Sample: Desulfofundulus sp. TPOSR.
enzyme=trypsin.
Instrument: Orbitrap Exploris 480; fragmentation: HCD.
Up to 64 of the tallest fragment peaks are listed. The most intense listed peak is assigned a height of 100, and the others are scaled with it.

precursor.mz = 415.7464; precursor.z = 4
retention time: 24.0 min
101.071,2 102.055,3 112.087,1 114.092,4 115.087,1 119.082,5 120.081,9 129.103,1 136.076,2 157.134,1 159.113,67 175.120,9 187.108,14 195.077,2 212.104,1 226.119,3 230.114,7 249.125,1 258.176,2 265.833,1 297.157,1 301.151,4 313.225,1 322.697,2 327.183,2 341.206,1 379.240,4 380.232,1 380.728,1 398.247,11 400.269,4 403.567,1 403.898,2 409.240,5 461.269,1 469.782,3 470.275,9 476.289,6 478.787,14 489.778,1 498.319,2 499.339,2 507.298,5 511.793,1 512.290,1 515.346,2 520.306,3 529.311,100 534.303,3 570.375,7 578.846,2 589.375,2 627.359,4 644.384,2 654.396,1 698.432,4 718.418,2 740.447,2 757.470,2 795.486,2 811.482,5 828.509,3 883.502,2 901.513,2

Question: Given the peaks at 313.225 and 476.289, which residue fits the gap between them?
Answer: Observed difference: 163.064. Matching residue: tyrosine (Y). Residue mass: 163.063.

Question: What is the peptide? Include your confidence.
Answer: KAIYIEFPQAVPKR (confidence 0.99)

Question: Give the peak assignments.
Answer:
Imm-Q: 101.071
Imm-E: 102.055
Imm-R-NH3: 112.087
Imm-F: 120.081
Imm-Y: 136.076
y1+: 175.120
y7+++: 265.833
b3+: 313.225
y6-NH3++: 341.206
y7++: 398.247
y3+: 400.269
b4+: 476.289
y4+: 499.339
y5+: 570.375
b5+: 589.375
y6+: 698.432
b6+: 718.418
y7+: 795.486

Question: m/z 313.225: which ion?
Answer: The ion observed at m/z 313.225 is b3+. It represents the first 3 residues (KAI), charge 1+.

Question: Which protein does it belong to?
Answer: 4Fe-4S dicluster domain-containing protein (GFC01_12465, A0A6N7ISM0, Desulfofundulus thermobenzoicus), residues 270 to 283 (other genes whose proteins hold it: 2).

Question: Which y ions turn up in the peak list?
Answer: y1, y3, y4, y5, y6 and y7.

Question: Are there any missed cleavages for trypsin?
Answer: 2 missed: after K1 and K13.